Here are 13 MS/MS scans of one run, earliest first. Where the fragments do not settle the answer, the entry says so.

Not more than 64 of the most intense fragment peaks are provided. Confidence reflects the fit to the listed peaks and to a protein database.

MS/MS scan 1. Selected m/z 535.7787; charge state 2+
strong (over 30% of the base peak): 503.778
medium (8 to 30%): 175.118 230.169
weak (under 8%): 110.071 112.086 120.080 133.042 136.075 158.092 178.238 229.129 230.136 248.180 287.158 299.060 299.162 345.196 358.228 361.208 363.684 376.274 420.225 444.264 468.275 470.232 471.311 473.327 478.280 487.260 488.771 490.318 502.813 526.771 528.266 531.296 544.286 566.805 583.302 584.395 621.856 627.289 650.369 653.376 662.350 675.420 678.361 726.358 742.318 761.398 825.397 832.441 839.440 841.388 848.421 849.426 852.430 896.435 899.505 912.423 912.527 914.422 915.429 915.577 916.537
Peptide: (+229.16)-DVSFM(+15.99)AR
Chance of being right: 0.99
Modifications: a TMT 6/10/11-plex tag on the N-terminus and oxidation on M5 | Protein's organism: Felis catus | Measured neutral mass: 1069.543 Da | Residues the ladder does not order: none
Annotation: imm(R-17) 112.086, imm(F) 120.080, y1-17 158.092, y1 175.118, y2-17 229.129, cleaved tag 230.169, b1 345.196, y6^2 363.684, b2 444.264, parent-64^2 503.778, parent-18^2 526.771, b3 531.296, y5 627.289, a4 650.369, b4 678.361, y6 726.358, b5-64 761.398, b5 825.397, b6-64 832.441, b6 896.435

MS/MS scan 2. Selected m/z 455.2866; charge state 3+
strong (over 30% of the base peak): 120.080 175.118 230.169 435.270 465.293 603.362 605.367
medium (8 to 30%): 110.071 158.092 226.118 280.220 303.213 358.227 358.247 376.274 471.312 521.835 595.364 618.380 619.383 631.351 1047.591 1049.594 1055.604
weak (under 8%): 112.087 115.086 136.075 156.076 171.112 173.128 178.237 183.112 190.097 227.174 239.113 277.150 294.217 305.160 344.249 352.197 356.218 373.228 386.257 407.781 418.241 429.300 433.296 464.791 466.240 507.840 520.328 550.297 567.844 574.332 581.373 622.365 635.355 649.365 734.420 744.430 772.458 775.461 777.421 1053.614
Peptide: (+229.16)-K(+229.16)QVDIFR
Chance of being right: 0.99
Modifications: a TMT 6/10/11-plex tag on the N-terminus and a TMT 6/10/11-plex tag on K1 | Protein's organism: Felis catus | Measured neutral mass: 1362.838 Da | Residues the ladder does not order: none
Annotation: imm(R-17) 112.087, imm(F) 120.080, y1-17 158.092, y1 175.118, cleaved tag 230.169, b1^2 294.217, y2-17 305.160, b2^2 358.247, b3^2 407.781, y3-17 418.241, y3 435.270, b4^2 465.293, b5^2 521.835, y4 550.297, b6^2 595.364, y5-18 631.351, y5 649.365, y6 777.421

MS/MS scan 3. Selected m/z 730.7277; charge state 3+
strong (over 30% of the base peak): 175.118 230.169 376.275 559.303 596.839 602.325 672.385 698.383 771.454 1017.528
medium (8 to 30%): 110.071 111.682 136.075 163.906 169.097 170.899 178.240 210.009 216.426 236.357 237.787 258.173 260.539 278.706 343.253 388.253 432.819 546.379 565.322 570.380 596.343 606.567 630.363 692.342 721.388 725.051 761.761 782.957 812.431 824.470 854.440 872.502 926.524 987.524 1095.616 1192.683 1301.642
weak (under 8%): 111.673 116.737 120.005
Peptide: (+229.16)-SQNIVTDSSSLNAEAIRR
Chance of being right: 0.90
Modifications: a TMT 6/10/11-plex tag on the N-terminus | Protein's organism: Felis catus | Measured neutral mass: 2189.161 Da | Residues the ladder does not order: S1-N3, S8-E14, A15-R17
Annotation: y1 175.118, cleaved tag 230.169, y4^2 258.173, b3 559.303, y11^2 602.325, b4 672.385, parent-17^3 725.051, b5 771.454, y7-17 812.431, b6 872.502, b7 987.524, y12-17 1301.642

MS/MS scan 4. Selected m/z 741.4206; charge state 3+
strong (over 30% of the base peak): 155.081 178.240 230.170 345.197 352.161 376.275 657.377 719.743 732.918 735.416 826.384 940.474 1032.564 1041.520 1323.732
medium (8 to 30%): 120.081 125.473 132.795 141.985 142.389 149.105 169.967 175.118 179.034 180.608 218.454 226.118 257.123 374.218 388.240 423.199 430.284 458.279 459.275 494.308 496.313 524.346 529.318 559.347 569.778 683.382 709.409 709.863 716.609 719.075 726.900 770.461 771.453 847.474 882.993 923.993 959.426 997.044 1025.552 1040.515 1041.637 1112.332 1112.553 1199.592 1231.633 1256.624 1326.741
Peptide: (+229.16)-DIAQLSGTSEEEK(+229.16)K(+229.16)
Chance of being right: 0.99
Modifications: a TMT 6/10/11-plex tag on the N-terminus, a TMT 6/10/11-plex tag on K13 and a TMT 6/10/11-plex tag on K14 | Protein's organism: Felis catus | Measured neutral mass: 2221.240 Da | Residues the ladder does not order: G7-E10, E11-K13
Annotation: cleaved tag 230.170, b1 345.197, y1 376.275, a2 430.284, b2 458.279, y4^2 496.313, b3 529.318, b4 657.377, y8^2 683.382, y9^2 726.900, parent-18^3 735.416, b5 770.461, y11^2 847.474, y12^2 882.993, b13^2 923.993, b10 1231.633

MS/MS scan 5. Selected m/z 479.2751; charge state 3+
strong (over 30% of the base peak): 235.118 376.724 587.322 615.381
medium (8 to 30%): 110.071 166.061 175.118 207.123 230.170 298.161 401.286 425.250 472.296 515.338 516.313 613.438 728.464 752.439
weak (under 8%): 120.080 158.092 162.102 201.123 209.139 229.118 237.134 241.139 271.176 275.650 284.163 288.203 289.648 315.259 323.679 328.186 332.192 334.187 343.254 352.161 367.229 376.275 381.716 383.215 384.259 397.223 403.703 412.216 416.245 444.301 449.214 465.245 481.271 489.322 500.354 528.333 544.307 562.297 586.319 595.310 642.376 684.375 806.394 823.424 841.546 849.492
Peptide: (+229.16)-LEDPHVDIIR
Chance of being right: 0.99
Modifications: a TMT 6/10/11-plex tag on the N-terminus | Protein's organism: Felis catus | Measured neutral mass: 1434.803 Da | Residues the ladder does not order: none
Annotation: imm(H) 110.071, y1-17 158.092, y1 175.118, int(DI-28) 201.123, int(PH-28) 207.123, int(HV-28) 209.139, int(DI) 229.118, cleaved tag 230.170, int(PH) 235.118, int(HV) 237.134, y2-17 271.176, y2 288.203, a1 315.259, int(VDI) 328.186, int(PHV) 334.187, b1 343.254, int(HVD) 352.161, y6^2 376.724, y3-17 384.259, y3 401.286, y7-18^2 416.245, y7^2 425.250, a2 444.301, int(DPHV) 449.214, int(HVDI) 465.245, b2 472.296, y4 516.313, int(PHVDI) 562.297, b3 587.322, y5 615.381, b4 684.375, y6 752.439, y7 849.492

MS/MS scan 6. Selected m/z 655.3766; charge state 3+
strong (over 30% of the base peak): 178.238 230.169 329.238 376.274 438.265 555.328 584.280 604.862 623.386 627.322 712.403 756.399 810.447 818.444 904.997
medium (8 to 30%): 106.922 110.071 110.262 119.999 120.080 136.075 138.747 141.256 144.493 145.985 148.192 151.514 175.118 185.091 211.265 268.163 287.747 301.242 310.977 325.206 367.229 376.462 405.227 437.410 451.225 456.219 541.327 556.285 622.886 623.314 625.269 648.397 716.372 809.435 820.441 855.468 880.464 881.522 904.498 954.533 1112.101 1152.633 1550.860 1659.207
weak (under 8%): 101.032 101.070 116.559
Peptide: (+229.16)-VPDREALVVPQENIR
Chance of being right: 0.90
Modifications: a TMT 6/10/11-plex tag on the N-terminus | Protein's organism: Felis catus | Measured neutral mass: 1963.108 Da | Residues the ladder does not order: P2-D3, R4-L7, P10-I14
Annotation: imm(Q) 101.070, y1 175.118, cleaved tag 230.169, a1 301.242, b1 329.238, b8^2 555.328, b9^2 604.862, y12^2 712.403, y6 756.399, b5-17 809.435, y14^2 818.444, y7 855.468, b6-17 880.464, y8 954.533

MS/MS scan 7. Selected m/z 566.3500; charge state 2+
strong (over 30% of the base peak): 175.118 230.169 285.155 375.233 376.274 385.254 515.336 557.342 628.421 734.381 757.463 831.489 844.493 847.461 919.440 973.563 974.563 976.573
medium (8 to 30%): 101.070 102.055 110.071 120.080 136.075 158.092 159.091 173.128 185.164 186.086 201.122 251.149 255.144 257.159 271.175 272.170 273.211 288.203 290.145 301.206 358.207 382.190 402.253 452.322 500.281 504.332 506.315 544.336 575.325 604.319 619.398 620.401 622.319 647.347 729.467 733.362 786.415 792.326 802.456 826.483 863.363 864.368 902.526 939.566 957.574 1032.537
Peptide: (+229.16)-ATLLESIR
Chance of being right: 0.99
Modifications: a TMT 6/10/11-plex tag on the N-terminus | Protein's organism: Felis catus | Measured neutral mass: 1130.685 Da | Residues the ladder does not order: none
Annotation: imm(E) 102.055, y1-17 158.092, y1 175.118, cleaved tag 230.169, y2-17 271.175, a1 273.211, y2 288.203, b1 301.206, y3-17 358.207, y3 375.233, b2 402.253, b3 515.336, parent-18^2 557.342, b4 628.421, a5 729.467, b5 757.463, b6-18 826.483, y7 831.489, b6 844.493, b7-18 939.566, b7 957.574

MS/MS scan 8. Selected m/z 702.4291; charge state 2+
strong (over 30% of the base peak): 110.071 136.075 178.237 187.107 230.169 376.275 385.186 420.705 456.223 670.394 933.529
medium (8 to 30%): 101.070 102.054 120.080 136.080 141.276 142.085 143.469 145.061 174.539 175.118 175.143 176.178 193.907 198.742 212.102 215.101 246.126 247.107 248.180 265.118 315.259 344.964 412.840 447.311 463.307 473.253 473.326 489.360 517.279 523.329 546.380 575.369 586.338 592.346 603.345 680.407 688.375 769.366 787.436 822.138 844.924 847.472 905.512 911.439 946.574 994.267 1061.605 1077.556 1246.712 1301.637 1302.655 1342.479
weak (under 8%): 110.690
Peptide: (+229.16)-IDTEVAGLK(+229.16)
Chance of being right: 0.90
Modifications: a TMT 6/10/11-plex tag on the N-terminus and a TMT 6/10/11-plex tag on K9 | Protein's organism: Felis catus | Measured neutral mass: 1402.844 Da | Residues the ladder does not order: T3-E4
Annotation: imm(E) 102.054, cleaved tag 230.169, a1 315.259, y1 376.275, y2 489.360, y3 546.380, b4 688.375, b5 787.436, y7 946.574, y8 1061.605

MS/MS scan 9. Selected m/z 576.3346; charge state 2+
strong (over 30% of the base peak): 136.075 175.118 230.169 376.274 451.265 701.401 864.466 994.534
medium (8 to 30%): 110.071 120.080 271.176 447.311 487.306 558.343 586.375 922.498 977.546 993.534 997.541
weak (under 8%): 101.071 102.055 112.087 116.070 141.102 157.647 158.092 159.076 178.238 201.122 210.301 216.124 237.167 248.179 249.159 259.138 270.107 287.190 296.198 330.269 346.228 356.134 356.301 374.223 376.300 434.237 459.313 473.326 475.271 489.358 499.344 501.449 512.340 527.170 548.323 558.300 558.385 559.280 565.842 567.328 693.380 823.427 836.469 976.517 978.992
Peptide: (+229.16)-GSLVDYLR
Chance of being right: 0.99
Modifications: a TMT 6/10/11-plex tag on the N-terminus | Protein's organism: Felis catus | Measured neutral mass: 1150.655 Da | Residues the ladder does not order: none
Annotation: imm(R-17) 112.087, imm(Y) 136.075, y1-17 158.092, y1 175.118, int(SL) 201.122, cleaved tag 230.169, y2-17 271.176, b1 287.190, a2 346.228, b2 374.223, y3-17 434.237, y3 451.265, a3 459.313, b3 487.306, parent-18^2 567.328, b4 586.375, b5 701.401, a6 836.469, b6 864.466, b7 977.546

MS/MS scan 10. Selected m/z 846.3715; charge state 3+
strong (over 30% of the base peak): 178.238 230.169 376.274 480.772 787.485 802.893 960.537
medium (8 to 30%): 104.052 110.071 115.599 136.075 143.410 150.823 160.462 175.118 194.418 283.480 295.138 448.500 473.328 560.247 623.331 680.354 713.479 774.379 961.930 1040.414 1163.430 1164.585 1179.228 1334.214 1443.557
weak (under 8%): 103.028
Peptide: (+229.16)-EEK(+229.16)DPGMGGMGGM(+15.99)GGGMGGGM(+15.99)F
Chance of being right: 0.35
Runners-up: (+229.16)-EEK(+229.16)DPGMGGMGGM(+15.99)GGGM(+15.99)GGGMF (prob. 0.30); (+229.16)-EEK(+229.16)DPGMGGMGGMGGGM(+15.99)GGGM(+15.99)F (prob. 0.25)
Protein's organism: Felis catus | Measured neutral mass: 2536.093 Da
Annotation, assuming the first: imm(M) 104.052, cleaved tag 230.169, b4^2 480.772, b7^2 623.331, b9^2 680.354, b11^2 774.379, b12^2 802.893, b4 960.537, b16^2 961.930

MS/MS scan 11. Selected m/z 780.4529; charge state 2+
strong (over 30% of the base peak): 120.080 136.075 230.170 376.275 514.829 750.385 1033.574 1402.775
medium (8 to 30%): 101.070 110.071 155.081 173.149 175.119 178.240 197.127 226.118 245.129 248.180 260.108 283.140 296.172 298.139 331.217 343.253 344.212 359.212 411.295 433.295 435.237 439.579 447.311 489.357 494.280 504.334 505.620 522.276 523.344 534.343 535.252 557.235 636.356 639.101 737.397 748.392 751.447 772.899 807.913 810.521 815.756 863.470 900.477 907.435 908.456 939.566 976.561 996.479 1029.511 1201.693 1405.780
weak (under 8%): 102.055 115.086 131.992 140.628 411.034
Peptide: (+229.16)-EYVELLGPVVGR
Chance of being right: 0.99
Modifications: a TMT 6/10/11-plex tag on the N-terminus | Protein's organism: Felis catus | Measured neutral mass: 1558.891 Da | Residues the ladder does not order: P8-G11
Annotation: imm(E) 102.055, imm(Y) 136.075, y1 175.119, cleaved tag 230.170, a1 331.217, b1 359.212, a2 494.280, b2 522.276, b4 750.385, y8 810.521, b5 863.470, y9 939.566, b6 976.561, b7 1033.574, y11 1201.693

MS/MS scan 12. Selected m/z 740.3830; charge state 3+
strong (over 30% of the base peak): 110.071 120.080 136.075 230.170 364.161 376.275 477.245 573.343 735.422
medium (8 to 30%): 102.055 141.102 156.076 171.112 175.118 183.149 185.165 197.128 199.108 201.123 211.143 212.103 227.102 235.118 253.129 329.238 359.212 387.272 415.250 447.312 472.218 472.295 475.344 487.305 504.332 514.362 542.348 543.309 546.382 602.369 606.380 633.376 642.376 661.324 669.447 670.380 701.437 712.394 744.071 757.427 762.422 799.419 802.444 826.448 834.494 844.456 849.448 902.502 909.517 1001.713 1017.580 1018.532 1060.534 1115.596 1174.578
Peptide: (+229.16)-ELTPSSTDNFVEFM(+15.99)K(+229.16)
Chance of being right: 0.99
Modifications: a TMT 6/10/11-plex tag on the N-terminus, oxidation on M14 and a TMT 6/10/11-plex tag on K15 | Protein's organism: Felis catus | Measured neutral mass: 2218.127 Da | Residues the ladder does not order: P4-S5, T7-D8, F10-V11, F13-M14
Annotation: imm(E) 102.055, imm(F) 120.080, cleaved tag 230.170, b1 359.212, y1 376.275, b2 472.295, b3 573.343, y3-64 606.380, y3 670.380, y4-64 735.422, b5 757.427, y4 799.419, b6-18 826.448, y5-64 834.494, b6 844.456, b8 1060.534, b9 1174.578

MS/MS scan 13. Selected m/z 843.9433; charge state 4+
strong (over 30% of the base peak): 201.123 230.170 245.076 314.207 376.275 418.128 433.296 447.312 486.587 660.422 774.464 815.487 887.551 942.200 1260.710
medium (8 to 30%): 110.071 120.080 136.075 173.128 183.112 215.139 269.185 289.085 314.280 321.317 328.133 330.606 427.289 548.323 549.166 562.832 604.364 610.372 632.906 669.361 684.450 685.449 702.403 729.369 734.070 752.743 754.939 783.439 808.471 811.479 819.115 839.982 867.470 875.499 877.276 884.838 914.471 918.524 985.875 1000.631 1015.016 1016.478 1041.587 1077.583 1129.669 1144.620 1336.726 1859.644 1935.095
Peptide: (+42.01)-MDEMATTQISK(+229.16)DELDELK(+229.16)EAFAK(+229.16)
Chance of being right: 0.99
Modifications: acetylation on the N-terminus, a TMT 6/10/11-plex tag on K11, a TMT 6/10/11-plex tag on K18 and a TMT 6/10/11-plex tag on K23 | Protein's organism: Felis catus | Measured neutral mass: 3371.744 Da | Residues the ladder does not order: M1-D2, T7-Q8, I9-E13, D15-E16, L17-F21
Annotation: imm(F) 120.080, cleaved tag 230.170, b2 289.085, y1 376.275, b3 418.128, y2 447.312, b4 549.166, y7^2 632.906, y9^2 754.939, y15^3 808.471, y10^2 811.479, y17^3 884.838, y18^3 918.524, y19^3 942.200, y20^3 985.875

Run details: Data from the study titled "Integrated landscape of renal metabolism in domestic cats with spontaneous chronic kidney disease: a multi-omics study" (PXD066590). The biological material was derived from Felis catus. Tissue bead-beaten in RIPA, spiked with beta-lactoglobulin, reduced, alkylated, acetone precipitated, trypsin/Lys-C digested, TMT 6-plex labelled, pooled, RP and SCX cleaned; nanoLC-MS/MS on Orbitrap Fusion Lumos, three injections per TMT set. Sample conditions: material: kidney cortex. For digestion, trypsin was used. The experiment used Orbitrap Fusion Lumos as its mass spectrometer.